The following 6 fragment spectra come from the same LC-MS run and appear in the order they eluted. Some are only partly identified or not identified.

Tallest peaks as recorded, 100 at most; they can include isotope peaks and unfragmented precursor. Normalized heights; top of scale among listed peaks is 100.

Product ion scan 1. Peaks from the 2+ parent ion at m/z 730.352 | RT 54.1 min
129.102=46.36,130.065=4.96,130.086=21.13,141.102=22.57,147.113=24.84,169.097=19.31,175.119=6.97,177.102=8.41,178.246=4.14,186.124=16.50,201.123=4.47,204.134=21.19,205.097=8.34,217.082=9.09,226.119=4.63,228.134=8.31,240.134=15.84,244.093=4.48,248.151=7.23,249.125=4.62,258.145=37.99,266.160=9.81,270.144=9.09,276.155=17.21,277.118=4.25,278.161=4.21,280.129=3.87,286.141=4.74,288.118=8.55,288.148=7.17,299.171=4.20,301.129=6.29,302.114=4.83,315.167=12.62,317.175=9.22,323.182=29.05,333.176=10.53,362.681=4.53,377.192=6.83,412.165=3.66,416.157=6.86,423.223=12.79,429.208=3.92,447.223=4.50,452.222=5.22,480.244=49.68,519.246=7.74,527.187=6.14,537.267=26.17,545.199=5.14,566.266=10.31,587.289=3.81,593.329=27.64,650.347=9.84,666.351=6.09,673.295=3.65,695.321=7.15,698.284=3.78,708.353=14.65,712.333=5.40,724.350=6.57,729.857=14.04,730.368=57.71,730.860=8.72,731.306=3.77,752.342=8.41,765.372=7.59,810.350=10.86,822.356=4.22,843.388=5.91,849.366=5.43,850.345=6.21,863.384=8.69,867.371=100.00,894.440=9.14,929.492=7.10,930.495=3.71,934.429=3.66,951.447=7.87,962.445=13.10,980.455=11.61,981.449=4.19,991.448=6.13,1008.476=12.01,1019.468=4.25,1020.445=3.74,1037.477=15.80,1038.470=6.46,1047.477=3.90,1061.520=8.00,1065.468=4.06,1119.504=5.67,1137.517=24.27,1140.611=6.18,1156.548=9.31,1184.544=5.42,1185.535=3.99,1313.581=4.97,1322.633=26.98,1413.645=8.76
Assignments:
* 129.102 = y1-H2O
* 130.086 = y1-NH3
* 147.113 = y1
* 177.102 = internal-GF-CO
* 205.097 = internal-GF
* 244.093 = internal-EN
* 249.125 = internal-FE-CO
* 258.145 = y2-H2O
* 276.155 = y2
* 277.118 = internal-FE
* 286.141 = internal-DIG
* 301.129 = internal-NW
* 302.114 = internal-WD
* 315.167 = internal-K[Carbamidomethyl]E
* 323.182 = b2
* 416.157 = internal-NWD
* 423.223 = y3
* 429.208 = internal-K[Carbamidomethyl]EN
* 447.223 = internal-IGFE
* 452.222 = b3
* 480.244 = y4
* 519.246 = b8^2
* 545.199 = internal-ENWD
* 566.266 = b4
* 593.329 = y5
* 708.353 = y6
* 724.350 = a5
* 752.342 = b5
* 849.366 = b6-H2O
* 850.345 = b6-NH3
* 867.371 = b6
* 894.440 = y7
* 962.445 = b7-H2O
* 980.455 = b7
* 991.448 = y8-NH3
* 1008.476 = y8
* 1019.468 = b8-H2O
* 1020.445 = b8-NH3
* 1037.477 = b8
* 1119.504 = y9-H2O
* 1137.517 = y9
* 1156.548 = a9
* 1184.544 = b9
* 1313.581 = b10
* 1322.633 = y10
Proposed sequence: HK[Carbamidomethyl]ENWDIGFEK (65%); else [Carbamidomethyl]-HKENWDIGFEK (5%)
Too few site-determining ions to place the modification firmly.
Measured neutral mass: 1458.689 Da

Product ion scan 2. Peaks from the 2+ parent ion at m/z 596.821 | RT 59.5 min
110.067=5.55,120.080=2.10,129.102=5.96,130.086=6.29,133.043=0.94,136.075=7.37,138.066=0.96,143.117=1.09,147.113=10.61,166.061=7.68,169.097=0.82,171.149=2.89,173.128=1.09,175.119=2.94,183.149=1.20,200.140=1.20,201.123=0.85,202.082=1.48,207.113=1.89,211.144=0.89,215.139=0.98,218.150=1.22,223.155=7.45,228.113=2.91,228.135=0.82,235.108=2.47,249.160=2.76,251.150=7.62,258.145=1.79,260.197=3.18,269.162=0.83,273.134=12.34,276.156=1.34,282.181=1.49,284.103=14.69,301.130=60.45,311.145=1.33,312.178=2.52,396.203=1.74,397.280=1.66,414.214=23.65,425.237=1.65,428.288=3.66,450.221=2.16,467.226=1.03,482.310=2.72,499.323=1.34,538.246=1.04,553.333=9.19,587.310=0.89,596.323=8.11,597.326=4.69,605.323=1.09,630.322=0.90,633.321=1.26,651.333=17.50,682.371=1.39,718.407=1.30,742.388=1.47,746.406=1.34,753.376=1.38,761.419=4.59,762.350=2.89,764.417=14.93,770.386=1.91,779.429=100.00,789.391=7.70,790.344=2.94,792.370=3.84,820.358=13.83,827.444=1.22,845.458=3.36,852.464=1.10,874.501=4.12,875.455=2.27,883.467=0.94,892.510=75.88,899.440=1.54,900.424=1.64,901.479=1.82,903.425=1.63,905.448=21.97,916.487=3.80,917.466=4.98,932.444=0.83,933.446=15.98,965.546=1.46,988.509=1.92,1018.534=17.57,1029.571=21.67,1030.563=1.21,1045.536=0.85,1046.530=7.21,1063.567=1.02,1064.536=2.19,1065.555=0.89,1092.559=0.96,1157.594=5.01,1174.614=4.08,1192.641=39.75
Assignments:
* 129.102 = y1-H2O
* 130.086 = y1-NH3
* 136.075 = Y immonium
* 147.113 = y1
* 183.149 = internal-LP-CO
* 211.144 = internal-LP
* 223.155 = internal-HL-CO
* 251.150 = internal-HL
* 260.197 = y2
* 273.134 = a2
* 301.130 = b2
* 396.203 = b3-H2O
* 414.214 = b3
* 467.226 = b8^2
* 633.321 = internal-PE[Cation:Na]SAII
* 682.371 = y6
* 761.419 = y7-H2O
* 779.429 = y7
* 792.370 = a7
* 820.358 = b7
* 874.501 = y8-H2O
* 892.510 = y8
* 905.448 = a8
* 933.446 = b8
* 1018.534 = a9
* 1029.571 = y9
* 1046.530 = b9
* 1192.641 = prec
Proposed sequence: YHLPESAIIK with a sodium ion in place of a proton (+21.982 Da); the site is not settled (90%)
Measured neutral mass: 1191.627 Da

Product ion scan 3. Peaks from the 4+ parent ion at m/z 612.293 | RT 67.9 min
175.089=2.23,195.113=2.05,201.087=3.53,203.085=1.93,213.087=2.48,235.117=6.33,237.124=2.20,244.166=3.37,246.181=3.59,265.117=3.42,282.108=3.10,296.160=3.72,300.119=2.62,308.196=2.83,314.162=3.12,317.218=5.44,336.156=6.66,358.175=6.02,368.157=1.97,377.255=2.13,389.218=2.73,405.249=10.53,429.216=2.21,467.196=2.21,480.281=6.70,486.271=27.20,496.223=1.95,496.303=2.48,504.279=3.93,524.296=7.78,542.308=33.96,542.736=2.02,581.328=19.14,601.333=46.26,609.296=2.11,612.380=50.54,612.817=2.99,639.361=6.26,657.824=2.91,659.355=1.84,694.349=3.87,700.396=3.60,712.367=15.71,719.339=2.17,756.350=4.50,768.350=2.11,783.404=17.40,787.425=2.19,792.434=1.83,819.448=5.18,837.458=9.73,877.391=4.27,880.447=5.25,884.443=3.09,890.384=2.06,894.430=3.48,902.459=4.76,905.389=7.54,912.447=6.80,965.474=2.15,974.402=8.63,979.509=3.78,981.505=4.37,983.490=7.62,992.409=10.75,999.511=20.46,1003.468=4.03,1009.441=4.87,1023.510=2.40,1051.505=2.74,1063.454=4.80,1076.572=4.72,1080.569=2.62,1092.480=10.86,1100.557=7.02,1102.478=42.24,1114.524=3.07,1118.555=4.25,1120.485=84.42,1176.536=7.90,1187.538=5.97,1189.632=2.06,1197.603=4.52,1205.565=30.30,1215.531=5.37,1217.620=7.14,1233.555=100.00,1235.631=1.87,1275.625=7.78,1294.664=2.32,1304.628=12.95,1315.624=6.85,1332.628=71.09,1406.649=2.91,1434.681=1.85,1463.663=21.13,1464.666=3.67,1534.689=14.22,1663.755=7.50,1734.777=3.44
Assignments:
* 175.089 = internal-MA-CO
* 201.087 = internal-AE
* 203.085 = internal-MA
* 213.087 = b2-H2O
* 237.124 = internal-TY-CO
* 246.181 = y2
* 265.117 = internal-TY
* 317.218 = y3
* 336.156 = internal-TYA
* 368.157 = b3
* 467.196 = internal-AMTY
* 480.281 = y4
* 581.328 = y5
* 694.349 = y6-H2O
* 712.367 = y6
* 783.404 = y7
* 877.391 = a7
* 894.430 = y8-H2O
* 905.389 = b7
* 912.447 = y8
* 965.474 = y9-H2O
* 974.402 = b8-H2O
* 983.490 = y9
* 992.409 = b8
* 1092.480 = b19-NH3^2
* 1102.478 = b9-H2O
* 1114.524 = y10
* 1120.485 = b9
* 1205.565 = a10
* 1233.555 = b10
* 1304.628 = a11
* 1332.628 = b11
* 1463.663 = b12
* 1464.666 = b12 isotope
* 1534.689 = b13
* 1663.755 = b14
* 1734.777 = b15
Proposed sequence: TEHTQNH[Carbamidomethyl]SQIVMAEAMTYAVK (60%); else [Carbamidomethyl]-TEHTQNHSQIVMAEAMTYAVK (10%)
Too few site-determining ions to place the modification firmly.
Measured neutral mass: 2445.143 Da

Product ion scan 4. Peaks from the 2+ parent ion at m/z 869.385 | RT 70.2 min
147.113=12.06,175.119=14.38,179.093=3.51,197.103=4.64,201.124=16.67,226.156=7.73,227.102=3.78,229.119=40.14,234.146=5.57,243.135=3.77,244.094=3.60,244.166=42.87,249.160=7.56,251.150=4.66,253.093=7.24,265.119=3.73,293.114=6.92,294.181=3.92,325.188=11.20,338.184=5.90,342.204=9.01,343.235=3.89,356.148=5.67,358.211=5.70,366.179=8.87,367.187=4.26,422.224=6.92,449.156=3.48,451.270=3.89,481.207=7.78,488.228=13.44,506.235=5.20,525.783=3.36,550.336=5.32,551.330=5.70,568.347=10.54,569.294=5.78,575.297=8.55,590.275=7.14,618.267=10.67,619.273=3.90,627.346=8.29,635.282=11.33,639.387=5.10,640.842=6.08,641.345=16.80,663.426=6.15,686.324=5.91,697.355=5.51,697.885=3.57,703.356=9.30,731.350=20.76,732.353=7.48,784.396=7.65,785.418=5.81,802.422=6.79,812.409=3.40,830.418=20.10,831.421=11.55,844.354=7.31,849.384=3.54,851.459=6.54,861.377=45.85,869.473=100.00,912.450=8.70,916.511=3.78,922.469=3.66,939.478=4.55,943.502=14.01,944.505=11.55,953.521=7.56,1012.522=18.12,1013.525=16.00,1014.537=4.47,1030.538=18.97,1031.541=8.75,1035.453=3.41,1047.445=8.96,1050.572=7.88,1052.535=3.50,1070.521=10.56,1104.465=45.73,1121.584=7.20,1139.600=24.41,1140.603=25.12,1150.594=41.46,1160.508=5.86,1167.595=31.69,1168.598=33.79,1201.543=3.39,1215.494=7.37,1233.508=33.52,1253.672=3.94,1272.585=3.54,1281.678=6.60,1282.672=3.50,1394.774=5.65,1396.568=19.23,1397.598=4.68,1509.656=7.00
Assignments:
* 175.119 = y1
* 201.124 = a2
* 229.119 = b2
* 244.094 = internal-EGG
* 342.204 = b3
* 356.148 = internal-EPE
* 488.228 = y3-H2O
* 506.235 = y3
* 635.282 = y4
* 844.354 = y6-NH3
* 861.377 = y6
* 1047.445 = y8
* 1104.465 = y9
* 1215.494 = y10-H2O
* 1233.508 = y10
* 1396.568 = y11
* 1509.656 = y12
Proposed sequence: VELYEGGEPEEW[Oxidation]ER (75%)
Measured neutral mass: 1736.755 Da

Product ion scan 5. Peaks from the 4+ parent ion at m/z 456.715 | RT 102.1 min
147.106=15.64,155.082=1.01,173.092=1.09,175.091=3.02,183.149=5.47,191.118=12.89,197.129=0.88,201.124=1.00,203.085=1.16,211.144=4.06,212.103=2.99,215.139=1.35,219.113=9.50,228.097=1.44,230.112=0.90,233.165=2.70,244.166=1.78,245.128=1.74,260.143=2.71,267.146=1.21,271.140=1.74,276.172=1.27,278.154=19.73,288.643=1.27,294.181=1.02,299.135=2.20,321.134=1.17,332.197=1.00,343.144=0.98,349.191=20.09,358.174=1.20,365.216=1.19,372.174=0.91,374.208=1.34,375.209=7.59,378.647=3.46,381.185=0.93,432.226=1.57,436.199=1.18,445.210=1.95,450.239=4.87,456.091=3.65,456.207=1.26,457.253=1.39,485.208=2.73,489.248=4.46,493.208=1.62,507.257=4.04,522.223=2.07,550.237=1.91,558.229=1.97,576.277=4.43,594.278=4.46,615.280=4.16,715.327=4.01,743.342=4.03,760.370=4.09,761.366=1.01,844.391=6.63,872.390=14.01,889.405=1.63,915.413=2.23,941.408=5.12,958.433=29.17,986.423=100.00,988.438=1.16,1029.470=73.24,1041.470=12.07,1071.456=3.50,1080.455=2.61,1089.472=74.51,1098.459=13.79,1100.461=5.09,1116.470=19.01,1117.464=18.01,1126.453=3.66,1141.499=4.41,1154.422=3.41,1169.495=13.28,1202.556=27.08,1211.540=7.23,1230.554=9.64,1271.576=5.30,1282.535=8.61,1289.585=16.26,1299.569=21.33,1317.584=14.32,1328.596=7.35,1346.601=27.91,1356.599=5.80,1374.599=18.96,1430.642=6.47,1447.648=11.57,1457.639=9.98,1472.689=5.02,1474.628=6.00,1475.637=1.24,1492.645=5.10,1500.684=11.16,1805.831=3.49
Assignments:
* 191.118 = a2
* 212.103 = internal-GTA-H2O
* 219.113 = b2
* 230.112 = internal-GTA
* 245.128 = y5-H2O^2
* 260.143 = y2-H2O
* 278.154 = y2
* 288.643 = y6-H2O^2
* 332.197 = b3
* 349.191 = y3
* 374.208 = internal-PLY
* 432.226 = y4-H2O
* 450.239 = y4
* 489.248 = y5-H2O
* 507.257 = y5
* 576.277 = y6-H2O
* 844.391 = a7
* 872.390 = b7
* 958.433 = a8
* 986.423 = b8
* 1202.556 = a10
* 1230.554 = b10
* 1289.585 = a11
* 1299.569 = b11-H2O
* 1317.584 = b11
* 1356.599 = b12-H2O
* 1374.599 = b12
* 1457.639 = b13-H2O
* 1474.628 = y13-H2O
* 1475.637 = y13-H2O isotope
* 1492.645 = y13
Proposed sequence: AFIPLYENMLSGTAMK plus a calcium ion in place of two protons (+37.947 Da), site not determined (90%)
From protein: Cytosol aminopeptidase (g.23098, A0A1B6G7K8); Measured neutral mass: 1822.831 Da

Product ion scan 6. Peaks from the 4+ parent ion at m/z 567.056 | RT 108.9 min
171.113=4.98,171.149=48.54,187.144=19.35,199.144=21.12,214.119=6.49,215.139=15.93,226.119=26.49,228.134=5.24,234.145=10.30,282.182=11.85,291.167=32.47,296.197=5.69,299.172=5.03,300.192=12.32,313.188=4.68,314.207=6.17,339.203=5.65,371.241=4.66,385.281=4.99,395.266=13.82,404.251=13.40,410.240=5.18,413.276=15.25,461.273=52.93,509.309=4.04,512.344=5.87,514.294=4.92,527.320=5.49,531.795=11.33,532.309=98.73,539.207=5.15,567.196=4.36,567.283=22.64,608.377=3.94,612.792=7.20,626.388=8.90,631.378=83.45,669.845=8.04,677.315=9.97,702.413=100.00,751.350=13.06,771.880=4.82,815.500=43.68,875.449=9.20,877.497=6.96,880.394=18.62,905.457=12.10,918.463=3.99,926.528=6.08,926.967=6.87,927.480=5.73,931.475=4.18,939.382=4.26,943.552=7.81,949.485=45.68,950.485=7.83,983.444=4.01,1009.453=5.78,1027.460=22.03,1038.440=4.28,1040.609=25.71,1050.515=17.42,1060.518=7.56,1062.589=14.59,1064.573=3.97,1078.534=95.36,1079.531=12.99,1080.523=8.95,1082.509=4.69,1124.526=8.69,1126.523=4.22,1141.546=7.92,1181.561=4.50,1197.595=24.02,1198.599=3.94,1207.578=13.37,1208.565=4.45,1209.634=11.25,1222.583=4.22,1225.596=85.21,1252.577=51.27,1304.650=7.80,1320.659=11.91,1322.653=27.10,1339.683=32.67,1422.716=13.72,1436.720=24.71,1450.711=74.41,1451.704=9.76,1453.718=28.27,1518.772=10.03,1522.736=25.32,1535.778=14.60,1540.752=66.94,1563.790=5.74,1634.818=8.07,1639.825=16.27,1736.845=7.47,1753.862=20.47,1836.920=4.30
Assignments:
* 171.113 = internal-AV
* 171.149 = a2
* 187.144 = internal-TL-CO
* 199.144 = b2
* 214.119 = internal-VN
* 215.139 = internal-TL
* 226.119 = internal-PQ
* 228.134 = internal-VAG
* 234.145 = y2
* 282.182 = b3-H2O
* 291.167 = y3
* 296.197 = internal-VTL-H2O
* 299.172 = internal-AVAG
* 300.192 = b3
* 313.188 = internal-VNV
* 314.207 = internal-VTL
* 339.203 = internal-PQI
* 385.281 = a4
* 395.266 = b4-H2O
* 404.251 = y4
* 410.240 = internal-PQIA
* 413.276 = b4
* 461.273 = y5
* 509.309 = internal-PQIAV
* 512.344 = b5
* 514.294 = y6-H2O
* 532.309 = y6
* 608.377 = b6-H2O
* 626.388 = b6
* 631.378 = y7
* 669.845 = y13^2
* 702.413 = y8
* 815.500 = y9
* 918.463 = y18-NH3^2
* 926.528 = y10-NH3
* 926.967 = y18^2
* 943.552 = y10
* 1040.609 = y11
* 1060.518 = b10-H2O
* 1078.534 = b10
* 1079.531 = b10 isotope
* 1207.578 = b11-H2O
* 1208.565 = b11-NH3
* 1225.596 = b11
* 1304.650 = b12-H2O
* 1322.653 = b12
* 1422.716 = a13
* 1436.720 = y14-NH3
* 1450.711 = b13
* 1451.704 = b13 isotope
* 1453.718 = y14
* 1522.736 = y15-H2O
* 1540.752 = y15
* 1563.790 = b14
* 1634.818 = b15
* 1639.825 = y16
* 1736.845 = y17-NH3
* 1753.862 = y17
Proposed sequence: VVTLVNVSDEFPQIAVAGLGSK + a sodium ion in place of a proton (+21.982 Da) (site open) (90%)
From protein: Cytosol aminopeptidase (g.23098, A0A1B6G7K8); Measured neutral mass: 2264.195 Da

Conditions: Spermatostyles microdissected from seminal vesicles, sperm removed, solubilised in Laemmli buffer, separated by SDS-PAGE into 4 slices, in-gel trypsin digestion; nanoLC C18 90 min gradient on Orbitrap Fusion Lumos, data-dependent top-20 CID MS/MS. Recorded for this sample: organism: Cuerna striata; material: spermatostyles (pooled from several males); extract: SDS-PAGE gel slice, in-gel tryptic digest; fraction: gel slice 3. The sample was digested using trypsin. MS/MS acquired on Orbitrap Fusion Lumos.